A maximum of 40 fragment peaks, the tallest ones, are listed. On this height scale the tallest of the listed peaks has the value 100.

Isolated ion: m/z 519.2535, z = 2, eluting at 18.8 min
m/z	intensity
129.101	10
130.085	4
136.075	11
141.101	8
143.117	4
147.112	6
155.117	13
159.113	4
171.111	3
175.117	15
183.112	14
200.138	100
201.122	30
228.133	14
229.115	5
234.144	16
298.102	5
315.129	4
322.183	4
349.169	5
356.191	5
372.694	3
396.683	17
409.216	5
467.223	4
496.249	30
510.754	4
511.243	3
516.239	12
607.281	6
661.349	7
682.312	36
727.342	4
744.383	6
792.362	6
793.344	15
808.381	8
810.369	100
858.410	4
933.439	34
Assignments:
810.369,y6+
200.138,a2+
682.312,y5+
496.249,y4+
396.683,y6-H2O++
793.344,y6-NH3+
175.117,y1+
228.133,b2+
792.362,y6-H2O+
409.216,y3+
356.191,b3+
322.183,y2+
315.129,internal QE[+57.0215]
Top candidate: NIQE[+57.0215]SSFR, very likely
Mods: carbamidomethylation on E4; Formula: C43H68N14O16; Theoretical neutral mass: 1036.4938 Da; Mass error: -1.3 ppm; Protein's organism: Caenorhabditis elegans; Measured neutral mass: 1036.492 Da; Order not shown by the fragments: N1-I2

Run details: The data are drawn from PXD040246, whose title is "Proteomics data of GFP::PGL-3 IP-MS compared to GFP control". The sample was taken from Caenorhabditis elegans. Experimental condition: material: embryos; treatment: heat stress (26 °C); extract: GFP-Trap immunoprecipitation. Proteolytic enzyme: trypsin. Which instrument and fragmentation? Orbitrap Exploris 480 and HCD.